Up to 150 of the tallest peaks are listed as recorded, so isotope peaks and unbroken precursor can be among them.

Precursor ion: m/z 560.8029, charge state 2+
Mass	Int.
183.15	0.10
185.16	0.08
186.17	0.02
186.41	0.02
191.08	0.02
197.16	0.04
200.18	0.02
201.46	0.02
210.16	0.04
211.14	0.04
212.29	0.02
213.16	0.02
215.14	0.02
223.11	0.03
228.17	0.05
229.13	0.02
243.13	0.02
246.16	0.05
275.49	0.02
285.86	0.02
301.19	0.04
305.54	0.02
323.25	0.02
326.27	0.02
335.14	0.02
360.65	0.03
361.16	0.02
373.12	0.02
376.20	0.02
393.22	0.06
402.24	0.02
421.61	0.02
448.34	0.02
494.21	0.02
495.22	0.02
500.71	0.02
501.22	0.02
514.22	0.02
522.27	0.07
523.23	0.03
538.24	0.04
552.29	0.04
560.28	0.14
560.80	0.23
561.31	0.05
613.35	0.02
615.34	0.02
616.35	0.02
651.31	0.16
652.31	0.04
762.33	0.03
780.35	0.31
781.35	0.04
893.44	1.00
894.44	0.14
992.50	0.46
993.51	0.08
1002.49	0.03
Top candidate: KVLEEEFAR (99%)
Modifications: none
Theoretical neutral mass: 1119.5924 Da
Error: -1.0 ppm
Share of listed intensity explained: 77%
Source protein: Aspartokinase/homoserine dehydrogenase (CT2030, Q8KAX1)
Taxon: Chlorobaculum tepidum
Measured neutral mass: 1119.591 Da
Order not shown by the fragments: A8-R9
Explained peaks:
  185.16 int(VL-CO)
  186.17 int(VL-CO) iso1
  200.18 a2
  210.16 b2-H2O
  211.14 b2-NH3
  213.16 int(VL)
  215.14 int(LE-CO)
  228.17 b2
  229.13 y2-NH3
  243.13 int(LE)
  246.16 y2
  323.25 b3-H2O
  376.20 y3-NH3
  393.22 y3
  501.22 int(LEEE)
  522.27 y4
  552.29 p-NH3^2
  560.80 p^2
  561.31 p^2 iso1
  651.31 y5
  652.31 y5 iso1
  780.35 y6
  781.35 y6 iso1
  893.44 y7
  894.44 y7 iso1
  992.50 y8
  993.51 y8 iso1

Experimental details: Origin (species): Chlorobaculum tepidum TLS. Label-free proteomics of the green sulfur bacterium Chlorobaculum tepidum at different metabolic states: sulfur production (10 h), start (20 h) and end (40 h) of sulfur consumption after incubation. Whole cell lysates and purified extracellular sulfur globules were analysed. Recorded for this sample: material: whole cell lysate; time: 40 hours post incubation. Proteins were subjected to digestion with trypsin. Fragmented using HCD.